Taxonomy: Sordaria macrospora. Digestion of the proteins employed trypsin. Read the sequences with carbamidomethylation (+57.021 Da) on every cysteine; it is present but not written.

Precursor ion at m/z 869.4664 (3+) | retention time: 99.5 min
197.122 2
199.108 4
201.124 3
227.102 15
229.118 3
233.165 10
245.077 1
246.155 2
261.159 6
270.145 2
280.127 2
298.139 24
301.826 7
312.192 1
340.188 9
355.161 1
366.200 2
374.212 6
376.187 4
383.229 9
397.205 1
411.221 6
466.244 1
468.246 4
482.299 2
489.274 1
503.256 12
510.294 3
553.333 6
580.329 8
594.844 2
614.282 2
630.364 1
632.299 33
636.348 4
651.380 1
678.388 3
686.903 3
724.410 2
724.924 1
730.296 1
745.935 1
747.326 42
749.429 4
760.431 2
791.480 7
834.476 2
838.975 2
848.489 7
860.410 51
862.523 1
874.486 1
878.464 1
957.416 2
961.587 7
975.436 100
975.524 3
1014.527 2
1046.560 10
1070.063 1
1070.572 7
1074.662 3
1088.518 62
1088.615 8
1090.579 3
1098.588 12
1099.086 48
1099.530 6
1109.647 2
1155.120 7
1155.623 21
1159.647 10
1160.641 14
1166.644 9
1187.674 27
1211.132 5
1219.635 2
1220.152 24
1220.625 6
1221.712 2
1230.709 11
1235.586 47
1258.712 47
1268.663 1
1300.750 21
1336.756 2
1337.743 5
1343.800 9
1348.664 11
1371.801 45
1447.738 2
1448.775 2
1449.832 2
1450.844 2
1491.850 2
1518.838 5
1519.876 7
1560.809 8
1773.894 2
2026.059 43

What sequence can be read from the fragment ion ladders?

The neutral mass of the precursor (m/z 869.4664, 3+) is 2605.377 Da.

y series read C-terminus first; origin at water plus a proton (19.018):
y2 246.155: +227.137 = possibly A + R, or L/I + N, or Q + V (order not shown)
y3 374.212: +128.057 = Q
y4 503.256: +129.044 = E
y5 632.299: +129.043 = E
y6 747.326: +115.027 = D
y7 860.410: +113.084 = L/I
y8 975.436: +115.026 = D
y9 1088.518: +113.082 = L/I
y10 1235.586: +147.068 = F
y11 1348.664: +113.078 = L/I
y12 1447.738: +99.074 = V
y13 1560.809: +113.071 = L/I
y? 2026.059: +465.250 = unidentified residues
Between the last y ion and the whole peptide (MH+): 580.33 = unidentified residues

From the N-terminus, the b series, with one proton (1.007) as its origin:
b? 298.139: +297.132 = unidentified residues
b? 411.221: +113.082 = L/I
b? 468.246: +57.025 = G
b? 678.388: +210.142 = possibly L/I + P (order not shown)
b? 834.476: +156.088 = R
b? 1046.560: +212.084 = possibly D + P (order not shown)
b? 1159.647: +113.087 = L/I
b? 1258.712: +99.065 = V
b? 1371.801: +113.089 = L/I

Given the precursor mass, the b ion at 468.246 and the y ion at 2026.059 break bonds that are 113.09 apart: L/I
Given the precursor mass, the b ion at 678.388 and the y ion at 2026.059 break bonds that are 97.06 apart: P

Reading, N- to C-terminus: {297.132}LGLPR{212.084}LVLFLDLDEEQ{227.137} (unresolved stretches are given as masses). Any L could be I.

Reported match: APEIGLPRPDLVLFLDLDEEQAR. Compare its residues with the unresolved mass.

- APE: calculated 297.132, observed 297.132
- PD: calculated 212.080, observed 212.084
- AR: calculated 227.138, observed 227.137
Calculated mass 2605.375 Da; observed 2605.377 Da.

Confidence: 99%
Labelled peaks: y8 = 975.436, y9 = 1088.518, y7 = 860.410, b12 = 1258.712, y10 = 1235.586, b13 = 1371.801, y17 = 2026.059, y6 = 747.326, y5 = 632.299, b3 = 298.139, int PE = 227.102, b11 iso1 = 1160.641, y19++ = 1098.588, y4 = 503.256, y11 = 1348.664, a12 = 1230.709, int LF-CO = 233.165, b11 = 1159.647, b10 = 1046.560, a4 = 383.229, a13 = 1343.800, int PEI = 340.188, y13 = 1560.809, b11++ = 580.329, y20++ = 1155.120, int LF = 261.159, b4 = 411.221, y3 = 374.212, y21-NH3++ = 1211.132, b14 = 1518.838, int FLD = 376.187, int PE-CO = 199.108, b5 = 468.246, b7 = 678.388, int PEIGL = 510.294, int DL-CO = 201.124, int DL = 229.118, y21++ = 1219.635, y5-H2O = 614.282, y2 = 246.155, y8-H2O = 957.416, a3 = 270.145, y12 = 1447.738, b8 = 834.476, b3-H2O = 280.127, int PEIG = 397.205, int DE = 245.077, y6-NH3 = 730.296, y18++ = 1070.063